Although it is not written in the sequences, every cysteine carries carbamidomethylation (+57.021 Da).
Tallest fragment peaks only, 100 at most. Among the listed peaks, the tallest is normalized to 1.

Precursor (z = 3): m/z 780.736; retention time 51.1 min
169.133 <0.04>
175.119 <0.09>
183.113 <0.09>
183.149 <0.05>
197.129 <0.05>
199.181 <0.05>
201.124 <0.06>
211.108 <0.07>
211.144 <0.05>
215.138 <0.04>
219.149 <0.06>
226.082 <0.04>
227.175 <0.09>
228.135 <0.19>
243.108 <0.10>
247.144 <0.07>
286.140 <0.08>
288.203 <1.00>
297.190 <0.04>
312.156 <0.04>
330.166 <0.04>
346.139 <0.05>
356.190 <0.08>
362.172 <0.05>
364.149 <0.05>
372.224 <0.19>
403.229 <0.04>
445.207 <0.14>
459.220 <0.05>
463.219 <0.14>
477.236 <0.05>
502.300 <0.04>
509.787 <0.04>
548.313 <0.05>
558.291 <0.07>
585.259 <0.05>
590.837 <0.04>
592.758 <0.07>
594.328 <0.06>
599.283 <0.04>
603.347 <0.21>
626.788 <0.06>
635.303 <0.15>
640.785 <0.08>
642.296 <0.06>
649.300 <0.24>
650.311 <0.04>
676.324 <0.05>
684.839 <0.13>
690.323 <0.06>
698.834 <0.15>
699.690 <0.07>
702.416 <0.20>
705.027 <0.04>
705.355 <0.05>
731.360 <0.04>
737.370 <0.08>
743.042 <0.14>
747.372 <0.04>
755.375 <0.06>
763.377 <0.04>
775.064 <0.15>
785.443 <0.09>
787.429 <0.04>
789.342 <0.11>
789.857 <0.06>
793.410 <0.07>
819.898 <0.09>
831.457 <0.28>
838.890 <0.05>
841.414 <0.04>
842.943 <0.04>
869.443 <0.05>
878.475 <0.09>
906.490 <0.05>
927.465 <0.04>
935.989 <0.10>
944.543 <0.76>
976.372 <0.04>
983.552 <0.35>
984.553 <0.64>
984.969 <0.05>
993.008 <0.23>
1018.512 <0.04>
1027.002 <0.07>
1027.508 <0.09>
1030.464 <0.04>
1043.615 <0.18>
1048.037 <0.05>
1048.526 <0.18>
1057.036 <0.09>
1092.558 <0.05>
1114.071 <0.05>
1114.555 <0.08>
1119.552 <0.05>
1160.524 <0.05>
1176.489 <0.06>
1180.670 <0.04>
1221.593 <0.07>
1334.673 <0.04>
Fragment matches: 175.12 y1+ | 288.20 y2+ | 403.23 y3+ | 502.30 y4+ | 603.35 y5+ | 702.42 y6+ | 831.46 y7+ | 944.54 y8+ | 1043.62 y9+ | 1180.67 y10+ | 590.84 y10++ | 785.44 y13++ | 878.48 y15++ | 935.99 y16++ | 993.01 y17++ | 1057.04 y18++ | 705.03 y18+++ | 1114.07 y19++ | 743.04 y19+++ | 228.14 b2+ | 356.19 b3+ | 585.26 b5+ | 1160.52 b10+ | 649.30 b11++ | 698.83 b12++ | 755.38 b13++ | 819.90 b14++ | 1027.00 b18++ | 927.47 y16-NH3++ | 1048.04 y18-H2O++ | 1048.53 y18-NH3++ | 211.11 b2-NH3+ | 640.79 b11-NH3++ | 690.32 b12-NH3++ | 775.06 precursor-NH3+++ | 183.11 internal-VT-H2O | 201.12 internal-VT | 243.11 internal-NQ | 312.16 internal-EVT-H2O | 330.17 internal-EVT | 705.36 y18+++ iso1 | 1027.51 b18++ iso1
Best hit: INQNDADKFNHVLEVTVDLR, probability 99%
Chemical formula: C101H162N30O34
Cleavages seen: 16 of 19
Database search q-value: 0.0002
Protein: Apolipophorin (PSYICH_LOCUS3168, A0A9P0CET2)
Protein positions: 2066-2085
Organism: Psylliodes chrysocephalus
Measured neutral mass: 2339.186 Da

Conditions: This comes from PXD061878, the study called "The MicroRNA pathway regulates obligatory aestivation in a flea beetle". Species sampled: Psylliodes chrysocephalus. Experimental condition: material: whole body, adult females (pool of 4). Proteins were proteolysed with trypsin. MS/MS on Q Exactive, fragmentation by HCD.